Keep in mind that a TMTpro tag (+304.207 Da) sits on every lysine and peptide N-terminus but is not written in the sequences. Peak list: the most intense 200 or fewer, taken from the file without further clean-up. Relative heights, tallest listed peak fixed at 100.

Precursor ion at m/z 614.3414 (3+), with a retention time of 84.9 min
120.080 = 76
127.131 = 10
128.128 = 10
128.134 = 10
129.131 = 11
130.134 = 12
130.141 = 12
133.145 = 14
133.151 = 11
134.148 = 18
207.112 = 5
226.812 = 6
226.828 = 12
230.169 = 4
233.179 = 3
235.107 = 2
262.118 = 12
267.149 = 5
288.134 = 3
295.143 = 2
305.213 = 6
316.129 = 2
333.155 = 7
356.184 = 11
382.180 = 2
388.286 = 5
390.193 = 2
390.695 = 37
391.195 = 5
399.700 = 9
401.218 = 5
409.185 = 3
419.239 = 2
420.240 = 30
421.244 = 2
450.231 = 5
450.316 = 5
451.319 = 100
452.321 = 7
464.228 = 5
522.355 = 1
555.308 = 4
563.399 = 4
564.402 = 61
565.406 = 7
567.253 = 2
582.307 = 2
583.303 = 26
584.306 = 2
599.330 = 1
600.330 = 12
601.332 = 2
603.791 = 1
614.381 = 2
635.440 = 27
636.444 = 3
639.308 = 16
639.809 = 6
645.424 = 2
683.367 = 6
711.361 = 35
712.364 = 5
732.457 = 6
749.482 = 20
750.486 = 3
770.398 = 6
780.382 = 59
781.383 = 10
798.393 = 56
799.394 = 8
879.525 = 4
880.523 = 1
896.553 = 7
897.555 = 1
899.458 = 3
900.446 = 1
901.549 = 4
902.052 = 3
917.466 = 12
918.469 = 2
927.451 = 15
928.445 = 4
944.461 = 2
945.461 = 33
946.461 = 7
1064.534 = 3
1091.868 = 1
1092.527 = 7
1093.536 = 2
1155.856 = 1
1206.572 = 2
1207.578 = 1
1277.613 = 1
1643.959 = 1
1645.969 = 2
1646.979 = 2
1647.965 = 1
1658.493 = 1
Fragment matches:
451.319	y1 +K
564.402	y2 +L
635.440	y3 +A
749.482	y4 +N
896.553	y5 +F
420.240	b1 +D
583.303	b2 +Y
711.361	b3 +Q
798.393	b4 +S
945.461	b5 +F
1092.527	b6 +F
1206.572	b7 +N
1277.613	b8 +A
732.457	y4-NH3
879.525	y5-NH3
780.382	b4-H2O
927.451	b5-H2O
555.308	a2
683.367	a3
770.398	a4
917.466	a5
1064.534	a6
207.112	internal-SF-CO
235.107	internal-SF
262.118	internal-FN
267.149	internal-FF-CO
295.143	internal-FF
333.155	internal-FNA
409.185	internal-FFN
120.080	Imm-F
305.213	intact tag
127.131	reporter
128.128	reporter
128.134	reporter
129.131	reporter
130.134	reporter
130.141	reporter
133.145	reporter
133.151	reporter
134.148	reporter
421.244	b1 isotope
452.321	y1 isotope
565.406	y2 isotope
584.306	b2 isotope
636.444	y3 isotope
712.364	b3 isotope
750.486	y4 isotope
781.383	b4-H2O isotope
799.394	b4 isotope
880.523	y5-NH3 isotope
897.555	y5 isotope
918.469	a5 isotope
946.461	b5 isotope
1093.536	b6 isotope
1207.578	b7 isotope
Putative peptide: DYQSFFNALK - high
Chemical formula: C74[13C]14H131N15[15N]4O23; Theoretical neutral mass: 1840.0016 Da; Backbone bonds with an ion: 9 of 9; Protein's organism: Bdellovibrio bacteriovorus

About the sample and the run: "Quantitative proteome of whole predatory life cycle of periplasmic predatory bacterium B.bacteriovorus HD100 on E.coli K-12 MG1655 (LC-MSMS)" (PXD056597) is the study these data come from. Origin (species): Bdellovibrio bacteriovorus HD100. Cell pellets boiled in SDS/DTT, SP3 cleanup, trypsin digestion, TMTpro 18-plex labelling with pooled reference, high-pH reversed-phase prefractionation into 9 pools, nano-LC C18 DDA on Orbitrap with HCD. Conditions of this sample: strain: HD100 and K-12 MG1655; material: cell pellet; genotype: wild type; medium: Ca/HEPES buffer. Protease for the digest: trypsin. Acquisition instrument: Orbitrap Fusion Lumos.